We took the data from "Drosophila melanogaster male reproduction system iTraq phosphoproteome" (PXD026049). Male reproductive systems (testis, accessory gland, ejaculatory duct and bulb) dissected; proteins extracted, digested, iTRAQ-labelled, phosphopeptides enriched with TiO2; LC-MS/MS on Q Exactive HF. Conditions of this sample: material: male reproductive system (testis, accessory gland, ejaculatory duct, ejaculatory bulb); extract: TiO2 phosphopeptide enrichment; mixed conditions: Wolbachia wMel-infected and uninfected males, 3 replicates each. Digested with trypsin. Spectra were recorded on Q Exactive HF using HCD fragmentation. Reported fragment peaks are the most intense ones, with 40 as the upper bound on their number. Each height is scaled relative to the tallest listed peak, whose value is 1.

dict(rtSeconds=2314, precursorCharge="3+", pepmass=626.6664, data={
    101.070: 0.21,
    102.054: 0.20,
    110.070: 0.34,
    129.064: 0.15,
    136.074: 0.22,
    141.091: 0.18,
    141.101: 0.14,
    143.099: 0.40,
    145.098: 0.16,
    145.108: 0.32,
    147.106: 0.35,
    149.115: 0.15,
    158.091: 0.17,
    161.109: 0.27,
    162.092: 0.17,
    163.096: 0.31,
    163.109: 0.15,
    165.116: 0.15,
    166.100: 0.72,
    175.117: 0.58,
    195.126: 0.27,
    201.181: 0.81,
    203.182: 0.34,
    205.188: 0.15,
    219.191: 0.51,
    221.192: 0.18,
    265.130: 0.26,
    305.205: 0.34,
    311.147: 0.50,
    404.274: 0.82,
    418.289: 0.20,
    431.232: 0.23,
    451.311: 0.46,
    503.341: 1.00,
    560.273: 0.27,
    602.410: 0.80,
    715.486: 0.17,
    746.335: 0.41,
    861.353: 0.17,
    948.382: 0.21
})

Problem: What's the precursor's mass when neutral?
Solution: Multiplying (m/z − 1.00728) by 3 gives a neutral mass of 1876.977 Da.

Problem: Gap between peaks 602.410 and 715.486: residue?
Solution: The difference is 113.076, which corresponds to leucine or isoleucine (L/I), residue mass 113.084.

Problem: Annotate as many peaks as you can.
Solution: 175.117 -> y1; 431.232 -> y3; 560.273 -> y4; 746.335 -> y6; 861.353 -> y7; 948.382 -> y8; 404.274 -> b1; 503.341 -> b2; 602.410 -> b3; 715.486 -> b4; 158.091 -> y1-NH3; 101.070 -> Imm-Q; 102.054 -> Imm-E

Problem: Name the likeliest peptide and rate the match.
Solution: (itraq8)-VVVLTNSDGEEQQR (firm)